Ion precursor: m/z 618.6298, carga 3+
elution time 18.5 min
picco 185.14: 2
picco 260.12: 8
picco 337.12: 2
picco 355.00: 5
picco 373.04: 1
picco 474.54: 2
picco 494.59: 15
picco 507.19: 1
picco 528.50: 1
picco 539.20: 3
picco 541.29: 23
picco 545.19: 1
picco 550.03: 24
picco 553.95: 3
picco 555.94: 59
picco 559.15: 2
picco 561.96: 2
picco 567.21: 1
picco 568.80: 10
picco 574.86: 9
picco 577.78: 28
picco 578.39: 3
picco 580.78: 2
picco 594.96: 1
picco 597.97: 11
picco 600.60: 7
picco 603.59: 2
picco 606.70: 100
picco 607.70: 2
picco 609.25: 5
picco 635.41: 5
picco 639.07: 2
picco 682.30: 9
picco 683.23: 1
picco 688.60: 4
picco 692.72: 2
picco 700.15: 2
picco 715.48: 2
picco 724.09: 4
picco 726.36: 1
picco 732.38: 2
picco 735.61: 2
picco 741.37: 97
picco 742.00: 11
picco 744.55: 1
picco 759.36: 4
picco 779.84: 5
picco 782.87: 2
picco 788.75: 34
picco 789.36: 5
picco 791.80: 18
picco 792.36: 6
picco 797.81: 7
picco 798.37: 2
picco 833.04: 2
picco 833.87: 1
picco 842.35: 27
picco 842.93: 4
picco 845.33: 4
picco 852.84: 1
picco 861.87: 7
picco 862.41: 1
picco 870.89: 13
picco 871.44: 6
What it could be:
1. LGTTPDDEHEAEVAEIK, 99%
Molecular formula: C78H124N20O32; Calculated monoisotopic mass: 1852.8691 Da; Share of listed intensity explained: 49%; Bonds covered: 9 of 16; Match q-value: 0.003; From protein: A-type ATP synthase subunit A (atpA, Q9HNE3); Residues: 558-574; Species: Halobacterium salinarum; Neutral mass: 1852.868 Da; Stretches of unproven order: E8-E10, A11-E15, I16-K17
Assignments: 260.12 y2 | 759.36 y7 | 577.78 y10^2 | 635.41 y11^2 | 692.72 y12^2 | 741.37 y13^2 | 494.59 y13^3 | 791.80 y14^2 | 842.35 y15^2 | 870.89 y16^2 | 797.81 b15^2 | 541.29 y5-H2O | 568.80 y10-H2O^2 | 682.30 b7-H2O | 574.86 b11-H2O^2 | 788.75 b15-H2O^2 | 683.23 b7-H2O iso1

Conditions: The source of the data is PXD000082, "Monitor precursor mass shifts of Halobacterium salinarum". Species listed for the study: Halobacterium salinarum and Homo sapiens. Cells lysed; gas vesicles removed by flotation and ultracentrifugation (GV-depleted lysate); proteins trypsin-digested, C18 spin-column cleanup; LC-MS/MS on LTQ-Orbitrap XL, SEQUEST search. Conditions of this sample: strain: NRC-1; material: gas vesicle-depleted cell lysate; medium: complex Halobacterium medium with trace metals (CM+). Digestion enzyme: trypsin. Ion dissociation was performed by CID. Fragment masses are of low resolution, good to about 0.5 m/z.